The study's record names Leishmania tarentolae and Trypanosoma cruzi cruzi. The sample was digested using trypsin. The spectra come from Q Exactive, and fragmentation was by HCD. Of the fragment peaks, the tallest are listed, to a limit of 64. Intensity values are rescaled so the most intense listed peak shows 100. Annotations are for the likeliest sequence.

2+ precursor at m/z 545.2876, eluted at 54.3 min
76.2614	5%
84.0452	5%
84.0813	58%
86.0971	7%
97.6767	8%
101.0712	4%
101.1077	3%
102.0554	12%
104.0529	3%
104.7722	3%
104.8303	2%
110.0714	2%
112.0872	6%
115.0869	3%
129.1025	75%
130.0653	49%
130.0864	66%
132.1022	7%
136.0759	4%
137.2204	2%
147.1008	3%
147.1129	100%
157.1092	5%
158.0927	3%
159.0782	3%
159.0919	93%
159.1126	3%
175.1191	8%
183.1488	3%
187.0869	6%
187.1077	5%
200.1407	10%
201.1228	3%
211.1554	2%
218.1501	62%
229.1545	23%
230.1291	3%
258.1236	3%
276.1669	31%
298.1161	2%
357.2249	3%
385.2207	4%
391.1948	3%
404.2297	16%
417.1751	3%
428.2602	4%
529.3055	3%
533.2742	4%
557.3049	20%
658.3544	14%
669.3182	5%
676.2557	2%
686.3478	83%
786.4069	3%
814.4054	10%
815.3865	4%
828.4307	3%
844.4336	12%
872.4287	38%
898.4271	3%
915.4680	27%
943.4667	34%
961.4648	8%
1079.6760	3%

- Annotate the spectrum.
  {"y1": 147.1129, "immonium W": 159.0919, "b6": 686.3478, "y1-H2O": 129.1025, "y1-NH3": 130.0864, "y2": 218.1501, "immonium K-NH3": 84.0813, "b7": 872.4287, "b8": 943.4667, "a8": 915.4680, "b5": 557.3049, "y3": 404.2297, "a6": 658.3544, "a7": 844.4336, "immonium E": 102.0554, "y2-H2O": 200.1407, "immonium L/I": 86.0971, "immonium R-NH3": 112.0872, "b6-NH3": 669.3182, "immonium E-H2O": 84.0452, "b4": 428.2602, "y4": 533.2742, "immonium K": 101.1077, "internal-SA": 159.0782, "internal-WA": 258.1236, "b3": 357.2249, "internal-WA-CO": 230.1291, "y2-NH3": 201.1228}

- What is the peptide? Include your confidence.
  - RISAEEWAK, high

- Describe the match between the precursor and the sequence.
  Calc. m/z 545.2880, error -0.7 ppm.

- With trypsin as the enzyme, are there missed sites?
  Missed sites: 1, after R1.

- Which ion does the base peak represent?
  The ion y1 gives the peak at m/z 147.1129; it corresponds to the last residue (K), charge 1+.

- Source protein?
  Mitochondrial small ribosomal subunit Rsm22 (LtaPh_2403200, A0A640KIN5, Leishmania tarentolae), residues 985 to 993.